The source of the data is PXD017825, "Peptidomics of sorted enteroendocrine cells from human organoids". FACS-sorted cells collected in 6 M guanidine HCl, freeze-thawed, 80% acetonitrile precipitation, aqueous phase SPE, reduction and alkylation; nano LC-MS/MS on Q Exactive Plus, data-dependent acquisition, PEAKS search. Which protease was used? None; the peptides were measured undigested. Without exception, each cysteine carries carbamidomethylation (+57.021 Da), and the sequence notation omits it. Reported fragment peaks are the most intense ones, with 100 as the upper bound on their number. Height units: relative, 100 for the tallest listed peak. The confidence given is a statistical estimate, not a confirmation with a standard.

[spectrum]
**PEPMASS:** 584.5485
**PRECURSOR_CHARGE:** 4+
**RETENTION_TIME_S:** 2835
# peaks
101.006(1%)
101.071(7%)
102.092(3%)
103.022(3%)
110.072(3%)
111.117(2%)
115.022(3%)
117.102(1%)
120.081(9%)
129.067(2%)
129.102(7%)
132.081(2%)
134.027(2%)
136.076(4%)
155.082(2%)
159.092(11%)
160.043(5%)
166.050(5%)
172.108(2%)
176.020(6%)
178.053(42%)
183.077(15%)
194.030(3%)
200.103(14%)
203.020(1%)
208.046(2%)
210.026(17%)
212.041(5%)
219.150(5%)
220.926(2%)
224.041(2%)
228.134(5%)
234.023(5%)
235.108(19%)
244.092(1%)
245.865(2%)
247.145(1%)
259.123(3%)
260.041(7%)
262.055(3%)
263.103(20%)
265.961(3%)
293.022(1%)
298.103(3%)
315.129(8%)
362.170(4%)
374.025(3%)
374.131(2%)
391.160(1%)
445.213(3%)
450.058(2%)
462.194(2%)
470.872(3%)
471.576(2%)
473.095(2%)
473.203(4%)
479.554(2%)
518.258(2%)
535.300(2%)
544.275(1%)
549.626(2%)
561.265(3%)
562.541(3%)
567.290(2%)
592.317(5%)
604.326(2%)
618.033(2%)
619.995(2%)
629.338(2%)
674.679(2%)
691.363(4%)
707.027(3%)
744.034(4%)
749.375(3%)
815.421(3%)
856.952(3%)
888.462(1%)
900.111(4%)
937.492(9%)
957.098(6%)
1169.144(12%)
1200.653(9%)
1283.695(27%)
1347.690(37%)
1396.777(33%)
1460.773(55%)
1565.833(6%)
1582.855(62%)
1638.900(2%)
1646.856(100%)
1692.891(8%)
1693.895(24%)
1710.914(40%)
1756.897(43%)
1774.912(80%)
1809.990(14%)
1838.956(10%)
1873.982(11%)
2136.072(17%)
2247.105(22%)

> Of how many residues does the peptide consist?
19 amino acid residues.

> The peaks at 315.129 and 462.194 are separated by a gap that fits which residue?
Gap: 147.065 | Match: phenylalanine (F) | Residue mass: 147.068

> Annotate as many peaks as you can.
y13	1646.856
y14	1774.912
y13-CH4SO	1582.855
y12	1460.773
y14-H2O	1756.897
y14-CH4SO	1710.914
y11	1347.690
y12-CH4SO	1396.777
y11-CH4SO	1283.695
y18-NH3	2247.105
int. DF	263.103
int. DF-CO	235.108
y17	2136.072
b2-NH3	183.077
b2	200.103
y15-CH4SO	1809.990
immonium W	159.092
y15	1873.982
y15++	937.492
y10	1200.653
immonium F	120.081
b3	315.129
immonium Q	101.071
int. VQ	228.134
int. FV-CO	219.150
int. DFV	362.170
y13-NH3++	815.421
b3-NH3	298.103
b5	561.265
b18+++	749.375
y13+++	549.626
y9-NH3++	535.300
a2	172.108
b4	462.194
int. QD	244.092
int. QDF	391.160
int. FV	247.145

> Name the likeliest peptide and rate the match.
AQDFVQWLM[+15.9949]NTKRNRNNIA [almost certain]

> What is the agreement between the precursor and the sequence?
Compared with the calculated m/z (584.5486), the error amounts to -0.1 ppm.

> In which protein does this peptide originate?
Pro-glucagon (GCG, P01275), residues 71 to 89.